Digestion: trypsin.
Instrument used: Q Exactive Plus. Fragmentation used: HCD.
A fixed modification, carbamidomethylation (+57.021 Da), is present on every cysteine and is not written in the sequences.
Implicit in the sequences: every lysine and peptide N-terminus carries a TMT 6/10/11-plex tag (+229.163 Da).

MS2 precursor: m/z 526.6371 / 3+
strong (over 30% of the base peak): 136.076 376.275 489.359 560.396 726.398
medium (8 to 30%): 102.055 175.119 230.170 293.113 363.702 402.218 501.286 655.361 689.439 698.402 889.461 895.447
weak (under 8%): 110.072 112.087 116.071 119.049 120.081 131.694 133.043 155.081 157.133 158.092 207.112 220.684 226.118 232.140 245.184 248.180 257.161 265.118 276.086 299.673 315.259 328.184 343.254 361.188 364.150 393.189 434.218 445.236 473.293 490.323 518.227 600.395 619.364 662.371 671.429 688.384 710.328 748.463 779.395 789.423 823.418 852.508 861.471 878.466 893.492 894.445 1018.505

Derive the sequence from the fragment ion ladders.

The 3+ precursor ion, m/z 526.6371, has neutral mass 1576.889 Da.

For the y series, read from the C-terminus and start from water plus a proton (19.018):
y1 376.275: +357.257 = K(+229.16)
y2 489.359: +113.084 = L/I
y3 560.396: +71.037 = A
y4 689.439: +129.043 = E
y5 852.508: +163.069 = Y
Taking the last y ion from MH+ leaves 725.39 = a gap (residues unknown)

From the N-terminus, the b series, with one proton (1.007) as its origin:
b2 402.218: +401.211 = a gap, perhaps D + G, after taking off the terminal +229.16
b3 501.286: +99.068 = V
b5 655.361: +154.075 = a gap, perhaps G + P
b6 726.398: +71.037 = A
b7 889.461: +163.063 = Y
b8 1018.505: +129.044 = E
How far from the last b ion to MH+ minus water? 541.38 = a gap (residues unknown)

Putting the steps together: [gap 401.211]V[gap 154.075]AYEALK. This is not a full sequence. Each L may be isoleucine.

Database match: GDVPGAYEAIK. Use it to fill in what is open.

Gap 401.211 -> [TMT6plex]-GD (401.211)
Gap 154.075 -> PG (154.074)
Whole peptide: calculated 1576.887 Da, measured 1576.889.

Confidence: 0.99
Matched peaks: 136.076 is imm. Y | 376.275 is y1 | 726.398 is b6 | 489.359 is y2 | 560.396 is y3 | 655.361 is b5 | 501.286 is b3 | 230.170 is whole tag | 293.113 is int YE | 402.218 is b2 | 689.439 is y4 | 698.402 is a6 | 102.055 is imm. E | 889.461 is b7 | 265.118 is int YE-CO | 671.429 is y4-H2O | 364.150 is int AYE | 155.081 is int PG | 1018.505 is b8 | 245.184 is y2++ | 226.118 is int PGA | 473.293 is a3 | 518.227 is int PGAYE | 852.508 is y5 | 861.471 is a7